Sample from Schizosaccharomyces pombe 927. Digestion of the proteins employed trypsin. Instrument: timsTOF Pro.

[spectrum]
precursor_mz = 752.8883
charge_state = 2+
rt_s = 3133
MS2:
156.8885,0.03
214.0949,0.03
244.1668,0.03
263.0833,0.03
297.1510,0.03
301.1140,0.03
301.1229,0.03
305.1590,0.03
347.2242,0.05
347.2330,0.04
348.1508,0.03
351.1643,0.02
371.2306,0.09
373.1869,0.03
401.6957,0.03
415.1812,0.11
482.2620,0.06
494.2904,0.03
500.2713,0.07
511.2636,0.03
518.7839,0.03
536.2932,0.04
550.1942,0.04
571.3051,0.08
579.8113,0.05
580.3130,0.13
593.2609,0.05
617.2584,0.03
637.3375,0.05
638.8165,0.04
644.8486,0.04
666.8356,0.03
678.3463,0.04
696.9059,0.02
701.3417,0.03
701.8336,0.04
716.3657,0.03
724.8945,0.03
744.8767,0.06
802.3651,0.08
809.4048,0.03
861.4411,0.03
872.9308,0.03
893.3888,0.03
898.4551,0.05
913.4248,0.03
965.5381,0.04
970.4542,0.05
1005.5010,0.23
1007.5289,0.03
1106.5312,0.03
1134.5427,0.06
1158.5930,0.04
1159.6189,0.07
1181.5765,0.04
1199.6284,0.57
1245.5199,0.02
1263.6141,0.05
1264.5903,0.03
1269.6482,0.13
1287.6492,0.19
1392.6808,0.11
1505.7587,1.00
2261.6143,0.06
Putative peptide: LKEEPTEFDIQR
Confidence in the match: very likely, 90%
Chemical formula: C66H105N17O23
Theoretical neutral mass: 1503.7569 Da
Precursor mass error: +3.4 ppm
Intensity explained: 12%
Bonds covered: 2 of 11
Protein match: Sorting nexin-4 (snx4, O14243)
Protein positions: 169-180
Annotation: 1005.5010 is y8, 371.2306 is b3, 500.2713 is b4, 1134.5427 is y9, 482.2620 is b4-H2O, 809.4048 is b7-H2O